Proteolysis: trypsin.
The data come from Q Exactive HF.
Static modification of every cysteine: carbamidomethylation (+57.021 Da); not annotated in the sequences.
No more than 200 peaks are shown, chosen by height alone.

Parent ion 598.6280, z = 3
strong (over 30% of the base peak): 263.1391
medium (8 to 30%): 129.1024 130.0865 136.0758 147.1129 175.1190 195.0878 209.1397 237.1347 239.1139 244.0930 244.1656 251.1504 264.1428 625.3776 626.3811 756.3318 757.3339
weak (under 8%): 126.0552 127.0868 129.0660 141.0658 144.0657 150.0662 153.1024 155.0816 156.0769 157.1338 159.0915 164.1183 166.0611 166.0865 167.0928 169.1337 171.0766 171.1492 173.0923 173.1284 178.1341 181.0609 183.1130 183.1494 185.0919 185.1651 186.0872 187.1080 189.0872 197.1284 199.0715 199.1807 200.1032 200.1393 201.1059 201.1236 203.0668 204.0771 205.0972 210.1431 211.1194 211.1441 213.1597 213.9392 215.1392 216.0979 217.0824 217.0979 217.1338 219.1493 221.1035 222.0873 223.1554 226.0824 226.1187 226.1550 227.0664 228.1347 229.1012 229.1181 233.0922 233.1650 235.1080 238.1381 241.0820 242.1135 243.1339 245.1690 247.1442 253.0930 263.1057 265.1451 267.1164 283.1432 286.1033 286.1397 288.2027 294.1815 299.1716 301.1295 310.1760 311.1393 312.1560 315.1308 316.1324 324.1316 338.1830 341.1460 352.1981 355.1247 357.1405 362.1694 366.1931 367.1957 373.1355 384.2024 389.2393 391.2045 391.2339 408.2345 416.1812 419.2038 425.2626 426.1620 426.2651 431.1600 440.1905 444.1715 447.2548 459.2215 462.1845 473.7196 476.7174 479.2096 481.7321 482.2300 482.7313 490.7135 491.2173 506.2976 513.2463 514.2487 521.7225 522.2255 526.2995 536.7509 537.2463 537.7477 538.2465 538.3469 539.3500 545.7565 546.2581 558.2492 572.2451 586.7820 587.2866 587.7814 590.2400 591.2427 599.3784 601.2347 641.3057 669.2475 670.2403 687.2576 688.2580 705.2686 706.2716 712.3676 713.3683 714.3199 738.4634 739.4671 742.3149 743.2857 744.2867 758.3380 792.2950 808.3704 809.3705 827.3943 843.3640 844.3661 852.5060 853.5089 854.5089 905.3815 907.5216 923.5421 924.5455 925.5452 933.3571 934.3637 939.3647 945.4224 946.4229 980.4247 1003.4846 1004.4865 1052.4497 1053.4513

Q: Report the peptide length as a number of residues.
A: Peptide length = 14 residues.

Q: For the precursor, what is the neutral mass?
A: Result 1792.862 Da; calc: (m/z − 1.00728) × 3.

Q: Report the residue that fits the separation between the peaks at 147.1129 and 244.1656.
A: The residue mass of proline (P) is 97.0528, which matches the gap of 97.0527.

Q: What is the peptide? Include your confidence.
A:
1. THLFNDDHYFIFPK: 99%

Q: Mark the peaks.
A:
y1: 147.1129
y2: 244.1656
y3: 391.2339
b2: 239.1139
b3: 352.1981
b7: 843.3640
b8: 980.4247
b8^2: 490.7135
b9^2: 572.2451
y1-18: 129.1024
y1-17: 130.0865
y2-18: 226.1550
b2-18: 221.1035
a2: 211.1194
imm(Y): 136.0758
y2 isotope: 245.1690
b8^2 isotope: 491.2173
b7 isotope: 844.3661

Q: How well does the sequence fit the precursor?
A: Taking 598.6264 as the calculated m/z, the error equals +2.7 ppm.